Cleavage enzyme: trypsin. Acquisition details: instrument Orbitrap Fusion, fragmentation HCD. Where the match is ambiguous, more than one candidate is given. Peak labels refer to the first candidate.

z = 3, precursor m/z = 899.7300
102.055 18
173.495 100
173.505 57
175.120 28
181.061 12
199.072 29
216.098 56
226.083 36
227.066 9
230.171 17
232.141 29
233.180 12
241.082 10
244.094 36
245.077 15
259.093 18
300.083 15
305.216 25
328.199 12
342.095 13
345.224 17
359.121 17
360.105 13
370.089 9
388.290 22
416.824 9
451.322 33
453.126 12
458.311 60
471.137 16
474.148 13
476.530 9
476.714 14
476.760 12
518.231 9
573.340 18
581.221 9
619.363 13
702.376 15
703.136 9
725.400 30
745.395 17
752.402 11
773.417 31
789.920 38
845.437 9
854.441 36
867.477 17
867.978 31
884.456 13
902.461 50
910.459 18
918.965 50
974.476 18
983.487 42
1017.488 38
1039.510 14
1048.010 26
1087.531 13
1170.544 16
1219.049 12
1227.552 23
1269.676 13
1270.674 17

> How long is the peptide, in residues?
Its length is 20 residues.

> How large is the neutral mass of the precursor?
2696.168 Da, i.e. (m/z − 1.00728) × 3.

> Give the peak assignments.
102.055 = E immonium; 175.120 = y1; 216.098 = a2; 226.083 = b2-H2O; 227.066 = b2-NH3; 232.141 = y2; 241.082 = internal EE-H2O; 244.094 = b2; 245.077 = internal ED; 259.093 = internal EE; 305.216 = cleaved tag; 328.199 = y3-NH3; 342.095 = b3-NH3; 345.224 = y3; 359.121 = b3; 360.105 = internal EDD; 458.311 = y4; 474.148 = b4; 573.340 = y5; 702.376 = y6; 725.400 = y10(2+); 773.417 = y7; 789.920 = y11(2+); 845.437 = y12-H2O(2+); 854.441 = y12(2+); 884.456 = y8-H2O; 902.461 = y8; 910.459 = y13-NH3(2+); 918.965 = y13(2+); 974.476 = y14-H2O(2+); 983.487 = y14(2+); 1017.488 = y9; 1048.010 = y15(2+); 1219.049 = y18-NH3(2+); 1227.552 = y18(2+)

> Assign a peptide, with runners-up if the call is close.
NEDDEEEEEEK(+304.21)DEAEDLLGR
Estimated confidence: 99%

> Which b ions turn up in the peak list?
b2, b3 and b4.

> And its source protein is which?
FACT complex subunit SPT16 (Supt16h, Q920B9), residues 434 to 453; number of other genes with the same peptide: 1.